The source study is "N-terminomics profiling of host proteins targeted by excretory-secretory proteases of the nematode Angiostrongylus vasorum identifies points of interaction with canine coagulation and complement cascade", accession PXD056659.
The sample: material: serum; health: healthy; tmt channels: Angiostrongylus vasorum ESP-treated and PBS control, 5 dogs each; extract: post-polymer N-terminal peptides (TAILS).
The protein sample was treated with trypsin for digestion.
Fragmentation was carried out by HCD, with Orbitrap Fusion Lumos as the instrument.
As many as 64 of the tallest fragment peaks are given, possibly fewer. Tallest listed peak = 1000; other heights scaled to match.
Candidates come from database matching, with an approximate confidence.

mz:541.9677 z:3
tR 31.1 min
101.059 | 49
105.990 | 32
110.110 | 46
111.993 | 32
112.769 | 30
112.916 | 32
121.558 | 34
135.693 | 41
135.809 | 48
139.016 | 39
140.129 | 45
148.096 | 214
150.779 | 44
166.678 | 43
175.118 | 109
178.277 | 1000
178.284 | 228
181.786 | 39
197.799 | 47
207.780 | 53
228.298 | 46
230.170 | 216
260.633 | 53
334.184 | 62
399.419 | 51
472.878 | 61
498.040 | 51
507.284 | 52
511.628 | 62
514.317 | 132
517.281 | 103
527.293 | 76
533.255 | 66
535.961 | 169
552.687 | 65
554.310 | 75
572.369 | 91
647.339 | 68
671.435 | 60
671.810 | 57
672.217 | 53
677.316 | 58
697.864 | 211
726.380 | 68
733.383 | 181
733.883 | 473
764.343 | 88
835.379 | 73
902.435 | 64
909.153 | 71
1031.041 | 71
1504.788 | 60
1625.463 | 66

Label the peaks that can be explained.
| m/z | ion |
|---|---|
| 175.12 | y1 |
| 554.31 | y8(2+) |
| 647.34 | y10(2+) |
| 517.28 | b3 |
| 677.32 | b4 |
| 764.34 | b5 |
| 835.38 | b6 |
| 572.37 | y3-NH3 |
| 671.44 | y4-NH3 |
| 535.96 | precursor-H2O(3+) |
| 230.17 | tag ion |

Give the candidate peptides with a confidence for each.
- [TMT6plex]-TGEC[Carbamidomethyl]SATVGK[TMT6plex]R (prob. 0.99)

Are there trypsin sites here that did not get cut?
1 found, after K10.